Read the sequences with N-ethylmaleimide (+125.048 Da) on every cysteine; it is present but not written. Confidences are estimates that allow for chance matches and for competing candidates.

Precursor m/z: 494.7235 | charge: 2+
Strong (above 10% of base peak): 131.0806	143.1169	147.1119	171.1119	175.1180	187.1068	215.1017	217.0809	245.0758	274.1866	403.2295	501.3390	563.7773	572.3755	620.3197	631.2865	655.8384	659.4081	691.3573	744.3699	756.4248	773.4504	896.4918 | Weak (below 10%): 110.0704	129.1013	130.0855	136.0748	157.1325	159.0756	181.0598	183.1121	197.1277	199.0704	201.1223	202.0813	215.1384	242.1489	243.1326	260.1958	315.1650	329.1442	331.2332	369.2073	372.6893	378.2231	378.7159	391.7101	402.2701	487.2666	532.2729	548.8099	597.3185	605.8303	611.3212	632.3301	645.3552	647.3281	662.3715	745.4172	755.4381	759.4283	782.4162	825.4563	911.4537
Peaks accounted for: 175.1180 y1 | 217.0809 a2 | 245.0758 b2 | 274.1866 y2 | 372.6893 y5^2 | 403.2295 y3 | 631.2865 y4 | 744.3699 y5
Best match: DELCEVR (very high)
Modifications: only the fixed ones; Calculated monoisotopic mass: 987.4331 Da; Precursor mass error: -0.7 ppm; Explained intensity: 25%; Organism: Rhodotorula toruloides

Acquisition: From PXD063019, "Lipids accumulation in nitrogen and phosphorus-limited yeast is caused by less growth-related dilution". The study covers Yarrowia lipolytica and Rhodotorula toruloides. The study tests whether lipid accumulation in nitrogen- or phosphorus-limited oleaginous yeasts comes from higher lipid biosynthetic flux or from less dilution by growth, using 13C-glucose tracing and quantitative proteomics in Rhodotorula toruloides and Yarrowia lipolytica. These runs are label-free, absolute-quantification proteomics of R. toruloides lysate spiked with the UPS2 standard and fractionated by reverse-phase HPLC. Sample details: strain: IFO0880; material: cells; method: label-free data-dependent acquisition, Orbitrap Fusion Lumos. The proteins were cleaved with trypsin. The experiment used HCD for fragmentation.